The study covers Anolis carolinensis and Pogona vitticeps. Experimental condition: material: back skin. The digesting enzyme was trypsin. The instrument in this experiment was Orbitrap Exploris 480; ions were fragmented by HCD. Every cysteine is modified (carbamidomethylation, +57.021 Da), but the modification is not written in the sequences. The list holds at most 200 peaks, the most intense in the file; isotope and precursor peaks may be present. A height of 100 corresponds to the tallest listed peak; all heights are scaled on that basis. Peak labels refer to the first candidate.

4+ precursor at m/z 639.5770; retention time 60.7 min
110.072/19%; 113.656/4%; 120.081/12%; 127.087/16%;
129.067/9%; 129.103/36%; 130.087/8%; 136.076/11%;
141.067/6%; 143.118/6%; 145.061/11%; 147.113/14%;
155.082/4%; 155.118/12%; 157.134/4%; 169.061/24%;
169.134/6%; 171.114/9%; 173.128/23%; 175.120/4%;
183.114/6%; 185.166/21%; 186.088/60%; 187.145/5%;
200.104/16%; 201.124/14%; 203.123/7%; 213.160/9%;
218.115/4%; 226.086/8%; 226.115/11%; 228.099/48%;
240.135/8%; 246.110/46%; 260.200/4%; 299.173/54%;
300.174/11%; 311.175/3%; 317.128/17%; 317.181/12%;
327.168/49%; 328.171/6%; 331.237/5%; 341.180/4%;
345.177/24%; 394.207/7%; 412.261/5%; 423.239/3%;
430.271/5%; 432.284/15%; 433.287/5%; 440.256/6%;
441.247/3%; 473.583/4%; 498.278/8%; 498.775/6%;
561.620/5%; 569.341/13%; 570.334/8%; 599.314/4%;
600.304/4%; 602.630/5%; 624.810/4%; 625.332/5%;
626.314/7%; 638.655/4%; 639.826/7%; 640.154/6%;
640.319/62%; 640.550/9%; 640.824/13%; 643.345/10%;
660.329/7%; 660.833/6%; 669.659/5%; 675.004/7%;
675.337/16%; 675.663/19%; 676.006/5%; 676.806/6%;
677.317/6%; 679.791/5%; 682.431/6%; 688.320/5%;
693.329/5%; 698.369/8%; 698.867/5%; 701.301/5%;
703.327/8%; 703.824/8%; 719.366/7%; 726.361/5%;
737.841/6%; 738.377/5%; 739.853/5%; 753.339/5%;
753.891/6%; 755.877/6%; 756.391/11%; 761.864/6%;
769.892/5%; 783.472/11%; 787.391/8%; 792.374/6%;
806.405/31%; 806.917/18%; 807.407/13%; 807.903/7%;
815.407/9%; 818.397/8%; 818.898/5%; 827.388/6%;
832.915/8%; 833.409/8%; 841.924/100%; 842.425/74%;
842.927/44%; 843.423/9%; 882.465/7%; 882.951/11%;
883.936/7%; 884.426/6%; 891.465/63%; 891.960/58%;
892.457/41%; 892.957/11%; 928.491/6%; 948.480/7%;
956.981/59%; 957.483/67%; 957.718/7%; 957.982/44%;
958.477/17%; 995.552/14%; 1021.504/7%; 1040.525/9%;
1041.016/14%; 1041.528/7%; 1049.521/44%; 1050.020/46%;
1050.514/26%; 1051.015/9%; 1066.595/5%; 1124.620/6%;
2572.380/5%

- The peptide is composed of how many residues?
  Residues: 24.

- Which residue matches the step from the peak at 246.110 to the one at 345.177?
  The interval measures 99.067 and matches valine (V), residue mass 99.068.

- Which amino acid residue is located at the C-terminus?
  K, lysine.

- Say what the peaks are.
  147.113 y1; 260.200 y2; 331.237 y3; 432.284 y4; 569.341 y5; 682.431 y6; 783.472 y7; 995.552 y9; 498.278 y9 2+; 698.369 y12 2+; 755.877 y13 2+; 806.405 y14 2+; 841.924 y15 2+; 561.620 y15 3+; 891.465 y16 2+; 956.981 y17 2+; 1049.521 y19 2+; 145.061 b2; 246.110 b3; 345.177 b4; 643.345 b7; 129.103 y1-H2O; 130.087 y1-NH3; 441.247 y8-NH3 2+; 832.915 y15-H2O 2+; 882.465 y16-H2O 2+; 882.951 y16-NH3 2+; 948.480 y17-NH3 2+; 1040.525 y19-H2O 2+; 1041.016 y19-NH3 2+; 228.099 b3-H2O; 327.168 b4-H2O; 440.256 b5-H2O; 625.332 b7-H2O; 626.314 b7-NH3; 218.115 a3; 317.181 a4; 143.118 internal-IG-CO; 171.114 internal-IG; 173.128 internal-TV-CO; 183.114 internal-TV-H2O; 185.166 internal-VI-CO; 186.088 internal-GQ; 201.124 internal-TV; 213.160 internal-VI; 299.173 internal-IGQ; 317.128 internal-GQM; 423.239 internal-LHTA; 110.072 Imm-H; 300.174 internal-IGQ iso1; 328.171 b4-H2O iso1; 433.287 y4 iso1; 498.775 y9 2+ iso1; 698.867 y12 2+ iso1; 833.409 y15-H2O 2+ iso1; 842.425 y15 2+ iso1; 842.927 y15 2+ iso2; 843.423 y15 2+ iso3; 891.960 y16 2+ iso1; 892.457 y16 2+ iso2; 892.957 y16 2+ iso3; 957.483 y17 2+ iso1; 957.982 y17 2+ iso2; 958.477 y17 2+ iso3; 1050.020 y19 2+ iso1; 1050.514 y19 2+ iso2; 1051.015 y19 2+ iso3

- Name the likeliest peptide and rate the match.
  1. SGTVIGQMVATDRDEPDTLHTALK, 99%

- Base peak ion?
  You are looking at y15 2+ at m/z 841.924, which corresponds to the last 15 residues (ATDRDEPDTLHTALK), charge 2+.

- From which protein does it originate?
  Desmocollin-2-like isoform X1 (LOC110087251, A0A6J0UWW8, Pogona vitticeps), residues 250 to 273.